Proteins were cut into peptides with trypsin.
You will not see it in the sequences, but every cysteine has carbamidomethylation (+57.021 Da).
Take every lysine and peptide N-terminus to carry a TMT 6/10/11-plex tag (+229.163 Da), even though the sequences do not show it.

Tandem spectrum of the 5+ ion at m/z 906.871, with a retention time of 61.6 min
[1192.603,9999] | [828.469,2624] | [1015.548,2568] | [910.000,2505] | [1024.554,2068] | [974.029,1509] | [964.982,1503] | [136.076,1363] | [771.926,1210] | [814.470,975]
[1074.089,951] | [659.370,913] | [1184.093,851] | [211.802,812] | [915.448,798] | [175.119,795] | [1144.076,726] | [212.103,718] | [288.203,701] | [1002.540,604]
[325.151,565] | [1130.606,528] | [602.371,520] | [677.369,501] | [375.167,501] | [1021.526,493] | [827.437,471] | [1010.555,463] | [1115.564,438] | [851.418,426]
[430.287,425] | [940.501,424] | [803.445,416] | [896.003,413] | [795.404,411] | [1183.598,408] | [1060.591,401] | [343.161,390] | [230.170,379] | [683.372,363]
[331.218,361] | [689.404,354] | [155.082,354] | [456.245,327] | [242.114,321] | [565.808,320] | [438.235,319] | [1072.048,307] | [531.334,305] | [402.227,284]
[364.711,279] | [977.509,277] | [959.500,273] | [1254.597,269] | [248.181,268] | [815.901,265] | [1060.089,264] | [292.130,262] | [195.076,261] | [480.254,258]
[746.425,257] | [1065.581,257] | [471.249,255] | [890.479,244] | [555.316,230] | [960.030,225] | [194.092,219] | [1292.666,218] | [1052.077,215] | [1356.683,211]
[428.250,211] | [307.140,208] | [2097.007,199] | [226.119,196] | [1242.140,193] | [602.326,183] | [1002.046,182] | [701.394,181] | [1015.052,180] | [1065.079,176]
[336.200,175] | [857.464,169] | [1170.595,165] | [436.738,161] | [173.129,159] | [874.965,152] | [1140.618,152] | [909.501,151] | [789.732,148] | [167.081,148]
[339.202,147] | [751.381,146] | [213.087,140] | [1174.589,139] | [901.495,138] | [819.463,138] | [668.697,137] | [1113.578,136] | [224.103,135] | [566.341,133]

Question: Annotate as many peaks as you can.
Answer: 1192.603 = y21++, 828.469 = b15++, 1015.548 = b18-H2O++, 910.000 = b16++, 1024.554 = b18++, 974.029 = b17++, 964.982 = y16++, 136.076 = immonium Y, 771.926 = b14++, 1074.089 = b19++, 659.370 = b12++, 1184.093 = y21-NH3++, 915.448 = y15++, 175.119 = y1+, 1144.076 = y20++, 288.203 = y2+, 1130.606 = y9+, 602.371 = b4+, 1021.526 = y17++, 827.437 = y7+, 1115.564 = y19++, 851.418 = y14++, 430.287 = b2+, 803.445 = b7+, 795.404 = y21+++, 1183.598 = y21-H2O++, 343.161 = internal PGST, 230.170 = tag ion, 331.218 = b1+, 689.404 = b5+, 155.082 = internal PG, 456.245 = internal PGSTI, 242.114 = internal PGS, 565.808 = y9++, 1072.048 = y18++, 531.334 = b3+, 977.509 = b9+, 959.500 = b9-H2O+, 815.901 = y13++, 292.130 = internal YQ, 746.425 = b6+, 1065.581 = b19-NH3++, 890.479 = b8+, 555.316 = internal PGSTIV, 1292.666 = y23++, 1356.683 = y24++, 226.119 = internal PQ, 1242.140 = y22++, 602.326 = y5+, 1065.079 = b19-H2O++, 339.202 = internal PQL, 751.381 = y12++, 901.495 = b16-NH3++, 819.463 = b15-H2O++, 1113.578 = y9-NH3+, 224.103 = internal PGS-H2O

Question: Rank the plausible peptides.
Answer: TVTASGGSSLARPQLYQTVPGSTIVQAEQQDRFPQQGELR (secure, 99%)

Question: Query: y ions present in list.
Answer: y1, y2, y5, y7, y9, y12, y13, y14, y15, y16, y17, y18, y19, y20, y21, y22, y23 and y24.

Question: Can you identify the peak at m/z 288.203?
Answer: Ion y2+ is the peak at m/z 288.203: the last 2 residues (LR), charge 1+.